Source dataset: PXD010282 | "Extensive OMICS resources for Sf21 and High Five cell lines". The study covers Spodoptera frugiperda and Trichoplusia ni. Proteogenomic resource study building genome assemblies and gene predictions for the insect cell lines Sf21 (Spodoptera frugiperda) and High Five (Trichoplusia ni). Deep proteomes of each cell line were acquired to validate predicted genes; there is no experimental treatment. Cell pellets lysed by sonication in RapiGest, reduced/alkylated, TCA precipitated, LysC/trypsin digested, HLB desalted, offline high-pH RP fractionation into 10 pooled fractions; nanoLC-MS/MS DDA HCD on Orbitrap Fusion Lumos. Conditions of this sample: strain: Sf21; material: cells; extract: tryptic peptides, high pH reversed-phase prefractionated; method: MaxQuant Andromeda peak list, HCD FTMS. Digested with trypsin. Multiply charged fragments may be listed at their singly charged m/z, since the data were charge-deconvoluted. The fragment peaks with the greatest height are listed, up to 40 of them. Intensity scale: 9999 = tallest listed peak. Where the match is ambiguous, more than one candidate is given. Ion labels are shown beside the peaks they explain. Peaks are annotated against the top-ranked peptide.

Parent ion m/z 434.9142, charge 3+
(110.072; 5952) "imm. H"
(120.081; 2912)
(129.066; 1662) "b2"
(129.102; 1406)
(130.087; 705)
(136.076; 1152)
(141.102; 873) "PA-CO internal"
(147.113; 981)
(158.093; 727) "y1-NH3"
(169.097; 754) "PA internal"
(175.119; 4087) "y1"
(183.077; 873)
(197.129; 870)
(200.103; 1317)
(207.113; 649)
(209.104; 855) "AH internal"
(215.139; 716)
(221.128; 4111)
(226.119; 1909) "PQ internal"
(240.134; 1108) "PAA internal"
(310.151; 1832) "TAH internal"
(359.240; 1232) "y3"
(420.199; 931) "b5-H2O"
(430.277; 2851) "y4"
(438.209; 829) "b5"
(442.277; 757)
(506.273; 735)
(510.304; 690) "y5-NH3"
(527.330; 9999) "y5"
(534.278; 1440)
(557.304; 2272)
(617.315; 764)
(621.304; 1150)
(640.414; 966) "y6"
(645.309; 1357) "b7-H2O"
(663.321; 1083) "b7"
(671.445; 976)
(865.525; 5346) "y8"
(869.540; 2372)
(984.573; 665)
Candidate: GATAHPQLPAALR
Match confidence: confident, 99%
Other contenders: -
PTMs: none
Calculated mass: 1301.7204 Da
Precursor error: +0.3 ppm
Explained intensity: 63%
Cleavages seen: 7 of 12
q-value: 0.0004
Taxon: Spodoptera frugiperda
Neutral mass: 1301.721 Da